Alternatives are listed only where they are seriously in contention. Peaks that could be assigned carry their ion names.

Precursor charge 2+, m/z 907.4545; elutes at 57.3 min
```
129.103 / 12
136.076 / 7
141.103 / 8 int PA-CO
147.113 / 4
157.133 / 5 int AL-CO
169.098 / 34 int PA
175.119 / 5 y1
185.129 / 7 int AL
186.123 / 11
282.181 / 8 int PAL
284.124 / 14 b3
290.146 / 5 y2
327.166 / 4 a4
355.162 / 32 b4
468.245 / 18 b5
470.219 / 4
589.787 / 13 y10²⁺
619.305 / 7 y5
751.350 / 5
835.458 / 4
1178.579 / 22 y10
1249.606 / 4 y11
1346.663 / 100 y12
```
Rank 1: ADPALPAPFTVDTLDDR - 0.98
PTMs: none
Formula: C80H124N20O28
Theoretical neutral mass: 1812.8894 Da
Precursor error: +2.8 ppm
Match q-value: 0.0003
Order not fixed by the main ion series: A1-P3, P8-D12, T13-D15

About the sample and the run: Sample conditions: organism: biofilm bacterial community (Sphingomonas, Caulobacter, Acidovorax); material: biofilm scraped from pool wall; setting: storage pool for radioactive materials in a nuclear facility. Proteolysis was carried out with trypsin. The experiment used Q Exactive HF as its mass spectrometer.